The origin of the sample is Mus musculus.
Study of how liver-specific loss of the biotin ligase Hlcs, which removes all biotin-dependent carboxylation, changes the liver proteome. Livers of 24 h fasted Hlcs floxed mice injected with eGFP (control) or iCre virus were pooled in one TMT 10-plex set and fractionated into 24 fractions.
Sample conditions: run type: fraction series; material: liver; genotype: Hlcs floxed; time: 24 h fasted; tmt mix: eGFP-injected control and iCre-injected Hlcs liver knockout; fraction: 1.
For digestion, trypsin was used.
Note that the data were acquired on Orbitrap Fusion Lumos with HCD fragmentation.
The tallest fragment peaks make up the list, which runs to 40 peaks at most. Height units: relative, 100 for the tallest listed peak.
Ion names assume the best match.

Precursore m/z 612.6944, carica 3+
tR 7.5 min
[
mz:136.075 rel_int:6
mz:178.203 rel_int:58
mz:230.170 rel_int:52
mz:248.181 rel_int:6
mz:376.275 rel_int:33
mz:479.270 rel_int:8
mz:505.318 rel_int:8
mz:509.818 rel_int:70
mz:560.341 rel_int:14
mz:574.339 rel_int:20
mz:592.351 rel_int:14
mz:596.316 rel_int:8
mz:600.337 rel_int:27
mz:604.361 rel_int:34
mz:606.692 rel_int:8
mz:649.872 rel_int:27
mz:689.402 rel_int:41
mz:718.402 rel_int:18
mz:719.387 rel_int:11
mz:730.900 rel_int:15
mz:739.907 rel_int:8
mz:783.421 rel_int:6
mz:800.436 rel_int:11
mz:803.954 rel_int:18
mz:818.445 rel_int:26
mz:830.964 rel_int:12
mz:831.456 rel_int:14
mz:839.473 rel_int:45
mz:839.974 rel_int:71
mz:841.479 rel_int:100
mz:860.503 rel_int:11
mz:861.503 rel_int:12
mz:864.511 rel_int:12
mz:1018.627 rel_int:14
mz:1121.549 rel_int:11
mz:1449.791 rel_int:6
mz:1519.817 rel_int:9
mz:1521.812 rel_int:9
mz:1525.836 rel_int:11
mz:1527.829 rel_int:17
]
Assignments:
376.28 → y1
505.32 → y2
592.35 → y3
689.40 → y4
818.45 → y5
1121.55 → y8
739.91 → y9^2
1018.63 → b5
509.82 → b5^2
574.34 → b6^2
730.90 → b9^2
800.44 → y5-18
606.69 → prec-18^3
230.17 → intact tag
Proposed peptide: (+229.16)-KK(+229.16)STDEPSEK(+229.16)
Confidence: 0.90
Next best: K(+229.16)K(+229.16)STDEPSEK(+229.16) [0.05]
Formula: C71[13C]12H141N16[15N]3O26
Calculated mass: 1835.0609 Da
Mass error: +0.3 ppm
Bonds covered: 7 of 9
Protein's organism: Mus musculus
Measured neutral mass: 1835.061 Da
Residues the ladder does not order: S3-D5